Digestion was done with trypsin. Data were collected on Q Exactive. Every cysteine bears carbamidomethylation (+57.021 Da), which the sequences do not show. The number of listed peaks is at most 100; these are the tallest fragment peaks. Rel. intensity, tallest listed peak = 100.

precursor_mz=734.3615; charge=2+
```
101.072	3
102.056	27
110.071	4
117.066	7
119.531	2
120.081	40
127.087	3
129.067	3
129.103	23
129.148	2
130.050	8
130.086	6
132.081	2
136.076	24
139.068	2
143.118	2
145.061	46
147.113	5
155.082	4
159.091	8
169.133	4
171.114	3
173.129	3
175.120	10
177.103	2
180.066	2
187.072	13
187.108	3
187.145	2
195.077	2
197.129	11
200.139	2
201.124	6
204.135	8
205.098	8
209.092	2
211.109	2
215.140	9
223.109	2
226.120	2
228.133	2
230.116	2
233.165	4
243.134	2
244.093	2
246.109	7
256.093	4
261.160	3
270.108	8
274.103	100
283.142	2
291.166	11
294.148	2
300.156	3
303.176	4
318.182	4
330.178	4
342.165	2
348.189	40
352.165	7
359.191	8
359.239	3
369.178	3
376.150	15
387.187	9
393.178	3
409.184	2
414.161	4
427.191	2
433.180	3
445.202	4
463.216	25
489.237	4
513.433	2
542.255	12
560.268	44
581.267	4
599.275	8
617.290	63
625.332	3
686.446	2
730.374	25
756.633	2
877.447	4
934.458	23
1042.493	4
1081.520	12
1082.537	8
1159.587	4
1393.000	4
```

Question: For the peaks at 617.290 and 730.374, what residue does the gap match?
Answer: Taking the difference yields 113.084, in agreement with leucine or isoleucine (L/I), residue mass 113.084.

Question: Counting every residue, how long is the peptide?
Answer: Peptide length = 15 residues.

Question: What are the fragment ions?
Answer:
147.113: y1 +K
204.135: y2 +G
291.166: y3 +S
348.189: y4 +G
463.216: y5 +N[Deamidated]
560.268: y6 +P
617.290: y7 +G
730.374: y8 +L
877.447: y9 +F
934.458: y10 +G
145.061: b2 +SG
274.103: b3 +E
387.187: b4 +I
129.103: y1-H2O
130.086: y1-NH3
187.108: y2-NH3
330.178: y4-H2O
445.202: y5-H2O
542.255: y6-H2O
599.275: y7-H2O
256.093: b3-H2O
369.178: b4-H2O
117.066: a2
246.109: a3
359.191: a4
127.087: int. GP-CO
143.118: int. LG-CO
155.082: int. GP
171.114: int. LG
177.103: int. FG-CO
187.072: int. GE
205.098: int. FG
215.140: int. EI-CO
233.165: int. IF-CO
243.134: int. EI
261.160: int. IF
270.108: int. GPN[Deamidated]
300.156: int. GEI
318.182: int. IFG
352.165: int. FGF
414.161: int. PN[Deamidated]GSG
102.056: imm E
120.081: imm F

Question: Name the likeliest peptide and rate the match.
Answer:
* SGEIFGFLGPN[Deamidated]GSGK (0.99)

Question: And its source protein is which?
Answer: ABC transporter ATP-binding protein (FUT82_04370, A0AAE6IS17, Treponema phagedenis), residues 28 to 42 (not unique: other genes encoding it, 1).

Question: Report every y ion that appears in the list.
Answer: y1, y2, y3, y4, y5, y6, y7, y8, y9 and y10.

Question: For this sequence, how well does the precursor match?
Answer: A theoretical m/z of 734.3594 puts the error at +2.9 ppm.